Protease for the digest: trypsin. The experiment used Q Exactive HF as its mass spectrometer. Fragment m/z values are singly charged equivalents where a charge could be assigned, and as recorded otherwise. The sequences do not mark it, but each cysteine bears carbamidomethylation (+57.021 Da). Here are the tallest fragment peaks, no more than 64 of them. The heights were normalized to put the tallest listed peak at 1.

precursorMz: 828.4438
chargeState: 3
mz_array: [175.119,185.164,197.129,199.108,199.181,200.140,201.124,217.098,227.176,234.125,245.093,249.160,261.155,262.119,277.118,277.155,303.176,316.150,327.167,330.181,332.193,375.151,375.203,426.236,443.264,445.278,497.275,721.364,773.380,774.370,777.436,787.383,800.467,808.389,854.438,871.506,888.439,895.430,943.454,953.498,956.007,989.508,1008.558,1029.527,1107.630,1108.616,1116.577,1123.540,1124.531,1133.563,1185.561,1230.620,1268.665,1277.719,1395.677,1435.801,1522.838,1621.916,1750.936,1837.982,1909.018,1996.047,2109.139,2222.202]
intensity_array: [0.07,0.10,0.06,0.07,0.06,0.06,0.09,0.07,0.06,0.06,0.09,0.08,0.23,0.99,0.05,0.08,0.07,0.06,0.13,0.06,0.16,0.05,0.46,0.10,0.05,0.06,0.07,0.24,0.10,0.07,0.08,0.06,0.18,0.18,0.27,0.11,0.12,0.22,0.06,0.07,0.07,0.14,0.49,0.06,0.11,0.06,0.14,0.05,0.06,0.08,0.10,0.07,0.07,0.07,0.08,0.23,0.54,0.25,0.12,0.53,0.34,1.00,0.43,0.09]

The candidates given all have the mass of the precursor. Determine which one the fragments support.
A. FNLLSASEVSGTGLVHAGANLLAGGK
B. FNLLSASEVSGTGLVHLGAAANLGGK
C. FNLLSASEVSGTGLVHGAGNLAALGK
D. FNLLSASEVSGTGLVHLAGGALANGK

A, that is, FNLLSASEVSGTGLVHAGANLLAGGK. Matches among the b and y ions: 19 for A, 16 for B, 15 for C and 16 for D.

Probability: 99%
Assignments:
- y22, 1996.05
- b2, 262.12
- y17, 1522.84
- y20, 1837.98
- y11, 1008.56
- b3, 375.20
- y23, 2109.14
- y21, 1909.02
- y18, 1621.92
- y3, 261.16
- y16, 1435.80
- y9, 800.47
- y4, 332.19
- y22-H2O++, 989.51
- y19, 1750.94
- y12, 1107.63
- y10, 871.51
- int(LS), 201.12
- y24, 2222.20
- b2-NH3, 245.09
- y14, 1277.72
- int(LL), 227.18
- int(SEV), 316.15
- a2, 234.13
- y5, 445.28
- int(LL-CO), 199.18
- int(SASE), 375.15